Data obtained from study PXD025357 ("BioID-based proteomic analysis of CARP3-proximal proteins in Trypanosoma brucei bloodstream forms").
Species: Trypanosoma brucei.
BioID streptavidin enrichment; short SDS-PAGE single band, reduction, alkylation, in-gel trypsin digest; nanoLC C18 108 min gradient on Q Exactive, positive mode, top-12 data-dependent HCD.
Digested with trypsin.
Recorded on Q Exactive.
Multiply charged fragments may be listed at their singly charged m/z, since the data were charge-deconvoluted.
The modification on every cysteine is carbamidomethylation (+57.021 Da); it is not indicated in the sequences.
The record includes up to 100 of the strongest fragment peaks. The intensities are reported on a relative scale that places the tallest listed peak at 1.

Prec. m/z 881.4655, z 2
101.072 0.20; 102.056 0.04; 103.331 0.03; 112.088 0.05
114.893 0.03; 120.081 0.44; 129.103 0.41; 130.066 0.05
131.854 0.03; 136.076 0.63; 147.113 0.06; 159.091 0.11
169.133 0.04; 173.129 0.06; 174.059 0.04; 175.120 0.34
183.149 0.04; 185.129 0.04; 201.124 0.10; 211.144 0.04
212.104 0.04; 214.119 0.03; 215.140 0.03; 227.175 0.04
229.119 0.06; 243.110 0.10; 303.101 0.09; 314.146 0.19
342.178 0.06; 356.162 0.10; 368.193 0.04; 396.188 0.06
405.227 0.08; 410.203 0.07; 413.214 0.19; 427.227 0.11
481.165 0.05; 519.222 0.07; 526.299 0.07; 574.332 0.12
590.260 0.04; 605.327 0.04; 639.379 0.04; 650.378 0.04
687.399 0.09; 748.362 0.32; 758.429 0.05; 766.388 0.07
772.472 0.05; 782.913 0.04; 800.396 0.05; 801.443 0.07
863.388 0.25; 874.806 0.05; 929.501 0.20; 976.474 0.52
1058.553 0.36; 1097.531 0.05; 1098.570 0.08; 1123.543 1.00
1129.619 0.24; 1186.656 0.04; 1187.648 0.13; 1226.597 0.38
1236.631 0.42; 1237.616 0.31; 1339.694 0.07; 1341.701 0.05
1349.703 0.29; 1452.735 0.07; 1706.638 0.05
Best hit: VNQALLFLDVEDMVR
Chance of being right: 0.99
Modified residues: none
Calculated monoisotopic mass: 1760.9131 Da
Explained intensity: 53%
Backbone bonds with an ion: 10 of 14
Protein match: Uncharacterized protein (Tb08.29O9.250, Q580G9)
Protein positions: 307-321
Species: Trypanosoma brucei
Stretches of unproven order: V1-N2, V10-D12, M13-V14
Identified fragments: 175.120 is y1 | 405.227 is y3 | 748.362 is y6 | 863.388 is y7 | 976.474 is y8 | 1123.543 is y9 | 1236.631 is y10 | 1349.703 is y11 | 214.119 is b2 | 342.178 is b3 | 413.214 is b4 | 526.299 is b5 | 639.379 is b6 | 766.388 is y13-NH3^2 | 396.188 is b4-NH3 | 1339.694 is b12-H2O | 185.129 is internal-AL | 201.124 is internal-LD-CO | 227.175 is internal-LL | 229.119 is internal-LD | 243.110 is internal-NQ | 314.146 is internal-NQA | 427.227 is internal-NQAL | 101.072 is immonium Q | 102.056 is immonium E | 112.088 is immonium R-NH3 | 120.081 is immonium F